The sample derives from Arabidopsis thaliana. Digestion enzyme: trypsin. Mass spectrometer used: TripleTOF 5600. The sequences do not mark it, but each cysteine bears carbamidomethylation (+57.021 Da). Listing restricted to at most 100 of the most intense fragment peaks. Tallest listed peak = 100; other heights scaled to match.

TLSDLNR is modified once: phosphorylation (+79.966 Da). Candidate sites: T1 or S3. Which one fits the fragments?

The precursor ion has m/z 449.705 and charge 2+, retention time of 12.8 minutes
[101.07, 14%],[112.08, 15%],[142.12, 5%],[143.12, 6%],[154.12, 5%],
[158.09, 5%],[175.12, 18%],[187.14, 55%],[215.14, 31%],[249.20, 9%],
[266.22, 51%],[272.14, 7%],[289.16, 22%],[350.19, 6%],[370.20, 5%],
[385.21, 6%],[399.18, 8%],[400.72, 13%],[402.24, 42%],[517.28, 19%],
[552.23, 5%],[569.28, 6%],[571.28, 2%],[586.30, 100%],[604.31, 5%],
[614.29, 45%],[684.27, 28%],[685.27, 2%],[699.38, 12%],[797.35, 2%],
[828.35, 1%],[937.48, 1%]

The peptide is TLS(+79.97)DLNR; the site is S3. The assignment to S3 agrees with b2 at 215.14, y6(2+) at 399.18 and y5 at 684.27, while the assignment to T1 does not.

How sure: confident
Assignments: 158.09 is y1-17, 175.12 is y1, 187.14 is a2, 215.14 is b2, 289.16 is y2, 350.19 is y6-98(2+), 399.18 is y6(2+), 400.72 is p-98(2+), 402.24 is y3, 517.28 is y4, 586.30 is y5-98, 684.27 is y5, 699.38 is y6-98